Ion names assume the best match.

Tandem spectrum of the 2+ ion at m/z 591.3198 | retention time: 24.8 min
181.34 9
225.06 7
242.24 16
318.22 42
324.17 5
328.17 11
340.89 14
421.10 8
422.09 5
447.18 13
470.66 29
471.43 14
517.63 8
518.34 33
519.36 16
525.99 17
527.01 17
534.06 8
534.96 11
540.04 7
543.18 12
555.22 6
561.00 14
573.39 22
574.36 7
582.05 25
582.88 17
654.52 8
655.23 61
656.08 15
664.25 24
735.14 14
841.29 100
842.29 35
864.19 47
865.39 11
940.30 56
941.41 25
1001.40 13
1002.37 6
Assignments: 318.22: y2+ +HR[+6.0201], 447.18: y3+ +E, 518.34: y4+ +A, 655.23: y5+ +H, 328.17: y5++, 841.29: y6+ +W, 421.10: y6++, 940.30: y7+ +V, 470.66: y7++, 534.96: y8++ +Q, 242.24: b2+ +IQ, 340.89: b3+ +V, 527.01: b4+ +W, 664.25: b5+ +H, 735.14: b6+ +A, 864.19: b7+ +E, 1001.40: b8+ +H, 225.06: b2-NH3+, 324.17: b3-NH3+, 582.05: parent-H2O++, 519.36: y4+ M+1, 656.08: y5+ M+1, 842.29: y6+ M+1, 941.41: y7+ M+1, 1002.37: b8+ M+1
Proposed peptide: IQVWHAEHR[+6.0201], near certain, 99%
Elemental formula: C47[13C]6H78N18O13; Precursor mass error: +4.5 ppm; Backbone bonds with an ion: 8 of 8; Organism: Mus musculus; Neutral mass: 1180.625 Da; Order not shown by the fragments: none

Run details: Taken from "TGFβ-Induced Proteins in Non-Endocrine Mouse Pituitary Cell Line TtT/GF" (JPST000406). The analysed material came from Mus musculus. The sample: strain: TtT/GF; material: cultured cells; silac mix: vehicle (light) and SB431542 TGFβ receptor I inhibitor (heavy); fraction: fraction 17. Digestion enzyme: trypsin. Instrument | LTQ Orbitrap. Expect fragment mass errors of up to 0.5 m/z.